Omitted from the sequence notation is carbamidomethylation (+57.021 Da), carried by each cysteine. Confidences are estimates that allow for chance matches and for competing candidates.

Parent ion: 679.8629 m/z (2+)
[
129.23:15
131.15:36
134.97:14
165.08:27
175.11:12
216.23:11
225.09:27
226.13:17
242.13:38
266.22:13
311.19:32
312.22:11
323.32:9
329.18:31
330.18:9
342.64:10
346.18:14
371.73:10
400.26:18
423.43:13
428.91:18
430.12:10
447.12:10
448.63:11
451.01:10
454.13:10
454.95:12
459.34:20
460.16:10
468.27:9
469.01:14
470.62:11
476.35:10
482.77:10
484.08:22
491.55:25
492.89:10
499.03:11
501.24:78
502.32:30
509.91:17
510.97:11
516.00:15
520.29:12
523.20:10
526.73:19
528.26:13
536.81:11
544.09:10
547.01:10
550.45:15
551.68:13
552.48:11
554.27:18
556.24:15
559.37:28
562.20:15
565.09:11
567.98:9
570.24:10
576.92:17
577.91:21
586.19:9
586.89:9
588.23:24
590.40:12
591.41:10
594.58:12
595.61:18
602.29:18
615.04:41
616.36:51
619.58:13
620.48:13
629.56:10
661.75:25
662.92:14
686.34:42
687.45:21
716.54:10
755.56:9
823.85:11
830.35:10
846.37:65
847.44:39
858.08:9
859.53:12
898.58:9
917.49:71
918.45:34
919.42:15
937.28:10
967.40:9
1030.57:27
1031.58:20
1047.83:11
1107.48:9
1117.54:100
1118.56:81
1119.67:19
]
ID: LQSLACGKPTQR [0.99]
Modifications: only the fixed ones | Monoisotopic mass: 1357.7136 Da | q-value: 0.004 | Source protein: Cullin-3 (CUL3, Q13618) | Measured neutral mass: 1357.711 Da | Termini: one end was not made by the enzyme
Annotated peaks: 1117.54 = y10; 1118.56 = y10 13C; 501.24 = y4; 917.49 = y8; 846.37 = y7; 686.34 = y6; 847.44 = y7 13C; 242.13 = b2; 918.45 = y8 13C; 311.19 = b3-18; 329.18 = b3; 502.32 = y4 13C; 559.37 = y10^2; 225.09 = b2-17; 1030.57 = y9; 687.45 = y6 13C; 459.34 = y8^2; 1031.58 = y9 13C; 175.11 = y1

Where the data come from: The sample originates from Homo sapiens. Sample details: run type: fraction series; strain: HCCLM3; material: cultured cells; health: hepatocellular carcinoma; medium: DMEM with 10% fetal bovine serum; extract: whole-cell lysate tryptic peptides, high-pH reversed-phase fractionated; fraction: 5. Enzymatic digestion was performed using trypsin. Fragmentation was carried out by HCD, with Q Exactive HF as the instrument. MS2 resolution: low (0.5 m/z tolerance).